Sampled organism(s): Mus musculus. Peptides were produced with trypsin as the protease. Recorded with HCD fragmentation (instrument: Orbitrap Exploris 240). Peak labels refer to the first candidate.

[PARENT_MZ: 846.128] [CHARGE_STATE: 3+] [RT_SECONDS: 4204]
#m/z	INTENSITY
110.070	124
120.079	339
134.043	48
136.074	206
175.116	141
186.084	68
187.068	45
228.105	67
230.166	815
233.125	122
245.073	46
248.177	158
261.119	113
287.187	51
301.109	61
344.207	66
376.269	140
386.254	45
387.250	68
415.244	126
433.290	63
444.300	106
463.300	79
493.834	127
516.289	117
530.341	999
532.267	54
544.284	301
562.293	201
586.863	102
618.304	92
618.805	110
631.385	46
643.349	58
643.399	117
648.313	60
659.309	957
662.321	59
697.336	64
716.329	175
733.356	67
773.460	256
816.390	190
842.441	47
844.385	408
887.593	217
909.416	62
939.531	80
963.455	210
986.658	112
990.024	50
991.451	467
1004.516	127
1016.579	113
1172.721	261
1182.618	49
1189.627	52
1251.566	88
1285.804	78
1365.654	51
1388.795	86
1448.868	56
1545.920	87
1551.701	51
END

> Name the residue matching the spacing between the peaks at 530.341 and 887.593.
The gap comes to 357.252. The residue that fits is lysine (K) with a TMT 6/10/11-plex tag, residue mass 357.258.

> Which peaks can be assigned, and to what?
376.269	y1
433.290	y2
530.341	y3
887.593	y4
444.300	y4^2+
986.658	y5
493.834	y5^2+
1172.721	y7
586.863	y7^2+
1285.804	y8
643.399	y8^2+
1448.868	y9
1545.920	y10
773.460	y10^2+
939.531	y13^2+
287.187	b1
344.207	b2
415.244	b3
544.284	b4
659.309	b5
716.329	b6
844.385	b7
991.451	b8
1251.566	b10
387.250	a3
516.289	a4
816.390	a7
963.455	a8
186.084	int. GQ
187.068	int. GE
233.125	int. PY-CO
245.073	int. EN[Deamidated]
261.119	int. PY
301.109	int. N[Deamidated]GQ
120.079	imm F
136.074	imm Y
230.166	cleaved tag

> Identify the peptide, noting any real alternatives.
[TMT6plex]-GGAEN[Deamidated]GQFPYLGEVK[TMT6plex]PGK[TMT6plex]
Estimated confidence: 0.99

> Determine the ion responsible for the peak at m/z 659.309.
At m/z 659.309: b5, corresponding to the first 5 residues (GGAEN), charge 1+.

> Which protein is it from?
Membrane-associated guanylate kinase, WW and PDZ domain-containing protein 2 (Magi2, Q9WVQ1), residues 34 to 51.

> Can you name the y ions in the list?
y1, y2, y3, y4, y5, y7, y8, y9, y10 and y13.